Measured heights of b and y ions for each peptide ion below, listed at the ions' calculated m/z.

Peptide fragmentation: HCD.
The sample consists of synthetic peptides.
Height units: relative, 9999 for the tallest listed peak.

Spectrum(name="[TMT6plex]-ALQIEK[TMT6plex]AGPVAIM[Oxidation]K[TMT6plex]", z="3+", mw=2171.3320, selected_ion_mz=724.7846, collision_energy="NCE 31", peakList={301.207: (1999, "b(1)"), 376.276: (1999, "y(1)"), 414.291: (1999, "b(2)"), 542.350: (1999, "b(3)"), 571.371: (6000, "b(6)++"), 606.889: (7997, "b(7)++"), 635.400: (9999, "b(8)++"), 694.939: (1999, "y(9)++"), 707.432: (1999, "y(4)"), 733.461: (6000, "b(10)++"), 768.979: (6000, "b(11)++"), 784.477: (3999, "b(5)"), 825.521: (3999, "b(12)++"), 903.553: (1999, "y(6)"), 936.573: (1999, "y(13)++"), 960.575: (1999, "y(7)")})

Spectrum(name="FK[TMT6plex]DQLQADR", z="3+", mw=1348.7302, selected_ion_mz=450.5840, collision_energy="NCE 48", peakList={175.119: (9999, "y(1)"), 245.124: (100, "y(4)++"), 253.170: (100, "b(2)++"), 290.146: (1300, "y(2)"), 310.684: (200, "b(3)++"), 361.183: (2500, "y(3)"), 489.242: (2800, "y(4)"), 505.334: (2300, "b(2)"), 602.326: (1600, "y(5)"), 620.361: (2199, "b(3)"), 730.384: (200, "y(6)"), 748.419: (300, "b(4)")})

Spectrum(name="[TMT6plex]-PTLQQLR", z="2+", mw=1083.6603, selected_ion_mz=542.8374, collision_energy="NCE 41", peakList={175.119: (9999, "y(1)"), 288.203: (1100, "y(2)"), 416.262: (800, "y(3)"), 428.271: (3701, "b(2)"), 541.355: (4399, "b(3)"), 544.320: (800, "y(4)"), 657.404: (900, "y(5)"), 669.413: (4199, "b(4)"), 758.452: (900, "y(6)"), 797.472: (2400, "b(5)")})

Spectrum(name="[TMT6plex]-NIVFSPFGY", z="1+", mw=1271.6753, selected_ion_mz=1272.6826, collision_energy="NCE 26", peakList={344.213: (600, "b(1)"), 457.297: (2199, "b(2)"), 483.224: (700, "y(4)"), 556.366: (4799, "b(3)"), 570.256: (400, "y(5)"), 703.434: (5600, "b(4)"), 717.324: (100, "y(6)"), 790.466: (9999, "b(5)"), 887.519: (100, "b(6)"), 929.477: (100, "y(8)"), 1034.587: (1500, "b(7)"), 1091.609: (1100, "b(8)")})

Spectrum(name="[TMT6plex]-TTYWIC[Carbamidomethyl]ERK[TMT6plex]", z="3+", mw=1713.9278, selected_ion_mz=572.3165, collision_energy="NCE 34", peakList={266.692: (2700, "y(2)++"), 331.218: (2300, "b(1)"), 376.276: (2800, "y(1)"), 411.229: (400, "y(4)++"), 432.266: (1000, "b(2)"), 467.771: (400, "y(5)++"), 532.377: (300, "y(2)"), 560.810: (900, "y(6)++"), 595.329: (4899, "b(3)"), 642.342: (1200, "y(7)++"), 670.337: (900, "b(8)++"), 692.866: (2800, "y(8)++"), 781.408: (9999, "b(4)"), 821.450: (300, "y(4)"), 894.492: (1100, "b(5)"), 1120.614: (200, "y(6)"), 1183.566: (300, "b(7)")})